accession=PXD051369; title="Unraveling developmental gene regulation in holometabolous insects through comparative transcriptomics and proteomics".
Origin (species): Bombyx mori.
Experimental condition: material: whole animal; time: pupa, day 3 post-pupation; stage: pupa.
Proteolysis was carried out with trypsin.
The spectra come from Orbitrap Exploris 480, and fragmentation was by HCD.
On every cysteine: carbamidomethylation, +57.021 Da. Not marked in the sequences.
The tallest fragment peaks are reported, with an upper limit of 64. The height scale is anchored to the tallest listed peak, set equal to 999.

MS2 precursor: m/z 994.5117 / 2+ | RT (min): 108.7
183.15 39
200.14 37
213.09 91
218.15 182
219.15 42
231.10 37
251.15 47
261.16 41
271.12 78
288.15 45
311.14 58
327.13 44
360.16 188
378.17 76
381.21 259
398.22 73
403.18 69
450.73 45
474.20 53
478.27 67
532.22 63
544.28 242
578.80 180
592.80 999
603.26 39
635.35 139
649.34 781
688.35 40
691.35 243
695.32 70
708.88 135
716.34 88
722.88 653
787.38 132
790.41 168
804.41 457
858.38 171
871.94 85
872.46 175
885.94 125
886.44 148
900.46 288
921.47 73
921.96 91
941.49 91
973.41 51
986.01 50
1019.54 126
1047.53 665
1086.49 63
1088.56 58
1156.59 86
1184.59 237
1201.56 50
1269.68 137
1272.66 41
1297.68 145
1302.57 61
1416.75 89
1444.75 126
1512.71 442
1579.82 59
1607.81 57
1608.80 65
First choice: MRDEAIALFHLFYYAK
Certainty: 99%
Elemental formula: C95H138N22O23S | Calculated mass: 1987.0026 Da | Error: +3.1 ppm | Intensity explained: 70% | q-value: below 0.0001 | Protein match: Arylphorin (733005, Q1HPP4) | Protein's organism: Bombyx mori | Residues whose order the peaks leave open: M1-R2
Peak assignments:
- 200.14: y2-H2O
- 218.15: y2
- 251.15: int(HL)
- 261.16: int(LF)
- 271.12: b2-NH3
- 288.15: b2
- 311.14: int(FY)
- 327.13: int(YY)
- 381.21: y3
- 403.18: b3
- 450.73: b8 2+
- 474.20: int(FYY)
- 532.22: b4
- 544.28: y4
- 592.80: b10 2+
- 603.26: b5
- 649.34: b11 2+
- 688.35: a6
- 691.35: y5
- 716.34: b6
- 722.88: b12 2+
- 787.38: b7
- 885.94: b14 2+
- 886.44: b14 2+ 13C
- 900.46: b8
- 921.47: b15 2+
- 921.96: b15 2+ 13C
- 941.49: y7
- 1019.54: a9
- 1047.53: b9
- 1088.56: y8
- 1156.59: a10
- 1184.59: b10
- 1269.68: a11
- 1297.68: b11
- 1416.75: a12
- 1444.75: b12
- 1579.82: a13
- 1607.81: b13
- 1608.80: b13 13C